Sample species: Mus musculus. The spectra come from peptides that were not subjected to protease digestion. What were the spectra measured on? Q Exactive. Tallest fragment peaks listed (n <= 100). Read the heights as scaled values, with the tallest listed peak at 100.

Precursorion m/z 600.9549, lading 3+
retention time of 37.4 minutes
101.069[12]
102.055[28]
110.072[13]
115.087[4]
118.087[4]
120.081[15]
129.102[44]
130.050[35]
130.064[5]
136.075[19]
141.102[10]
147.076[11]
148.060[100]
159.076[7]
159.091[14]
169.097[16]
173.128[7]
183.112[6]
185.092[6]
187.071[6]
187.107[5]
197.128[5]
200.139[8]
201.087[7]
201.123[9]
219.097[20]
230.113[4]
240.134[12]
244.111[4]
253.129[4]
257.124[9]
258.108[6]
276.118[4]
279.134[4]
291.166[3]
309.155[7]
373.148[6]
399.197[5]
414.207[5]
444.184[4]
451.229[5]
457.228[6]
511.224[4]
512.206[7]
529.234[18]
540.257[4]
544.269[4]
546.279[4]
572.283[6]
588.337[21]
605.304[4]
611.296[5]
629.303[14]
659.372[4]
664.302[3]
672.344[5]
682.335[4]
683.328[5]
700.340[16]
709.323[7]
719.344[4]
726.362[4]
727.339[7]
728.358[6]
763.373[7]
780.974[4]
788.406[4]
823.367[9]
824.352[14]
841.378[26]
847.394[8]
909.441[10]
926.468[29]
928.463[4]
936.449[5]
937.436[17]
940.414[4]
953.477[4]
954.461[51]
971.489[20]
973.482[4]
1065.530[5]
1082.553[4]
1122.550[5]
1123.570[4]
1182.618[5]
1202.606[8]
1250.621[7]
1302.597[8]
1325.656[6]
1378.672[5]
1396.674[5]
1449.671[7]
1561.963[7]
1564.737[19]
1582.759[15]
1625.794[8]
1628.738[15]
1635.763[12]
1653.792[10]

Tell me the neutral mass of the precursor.
1799.843 Da, the result of (m/z minus 1.00728) times 3.

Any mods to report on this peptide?
No modifications to list.

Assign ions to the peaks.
[(148.060, "y1+"), (954.461, "b8+"), (130.050, "y1-H2O+"), (926.468, "a8+"), (102.055, "immonium E"), (841.378, "b7+"), (219.097, "y2+"), (1564.737, "b14-H2O+"), (529.234, "b4+"), (937.436, "b8-NH3+"), (1582.759, "b14+"), (159.091, "immonium W"), (824.352, "b7-NH3+"), (101.069, "a1+"), (1653.792, "b15+"), (823.367, "b7-H2O+"), (1625.794, "a15+"), (847.394, "y8+"), (159.076, "int GE-CO"), (1250.621, "b10-H2O+"), (727.339, "b6+"), (709.323, "b6-H2O+"), (512.206, "b4-NH3+"), (763.373, "b13++"), (201.087, "y2-H2O+"), (1325.656, "b11+"), (187.071, "int GE"), (373.148, "int WGE"), (258.108, "b2+"), (1065.530, "b9-NH3+"), (936.449, "b8-H2O+"), (414.207, "b3+"), (511.224, "b4-H2O+"), (1082.553, "b9+"), (719.344, "b12-NH3++"), (444.184, "int WGEA"), (276.118, "y3+"), (230.113, "a2+")]

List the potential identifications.
QERDPTNIKWGEAGAE (0.99)

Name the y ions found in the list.
y1, y2, y3 and y8.

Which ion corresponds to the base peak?
The signal at m/z 148.060 is annotated y1+: the last residue (E), charge 1+.